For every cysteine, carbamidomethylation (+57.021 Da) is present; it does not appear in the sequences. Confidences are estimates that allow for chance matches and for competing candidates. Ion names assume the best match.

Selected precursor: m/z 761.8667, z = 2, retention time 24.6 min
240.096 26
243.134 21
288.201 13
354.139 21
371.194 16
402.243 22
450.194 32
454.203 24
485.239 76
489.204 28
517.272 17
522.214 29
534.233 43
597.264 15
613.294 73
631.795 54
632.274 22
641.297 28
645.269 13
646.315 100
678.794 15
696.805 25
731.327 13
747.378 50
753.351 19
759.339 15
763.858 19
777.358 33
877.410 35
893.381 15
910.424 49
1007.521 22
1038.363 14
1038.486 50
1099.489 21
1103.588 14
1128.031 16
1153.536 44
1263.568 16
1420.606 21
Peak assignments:
  288.201 y2 +IR
  402.243 y3 +N
  517.272 y4 +D
  646.315 y5 +E
  747.378 y6 +T
  910.424 y7 +Y
  1038.486 y8 +Q
  243.134 b2 +LE
  371.194 b3 +Q
  485.239 b4 +N
  613.294 b5 +Q
  877.410 b7 +YT
  1263.568 y10-NH3
  631.795 y10-H2O++
  632.274 y10-NH3++
  696.805 y11-NH3++
  759.339 b6-NH3
  753.351 precursor-NH3++
  534.233 QNQY internal
Peptide matches: {"LEQNQYTEDNIR": "high"}
Modifications: none
Formula: C63H99N19O25
Explained intensity: 61%
Bonds covered: 9 of 11
Measured neutral mass: 1521.719 Da

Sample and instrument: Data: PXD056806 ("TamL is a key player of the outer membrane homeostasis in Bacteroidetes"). Species sampled: Flavobacterium johnsoniae. Digested with trypsin. The experiment used timsTOF Pro as its mass spectrometer.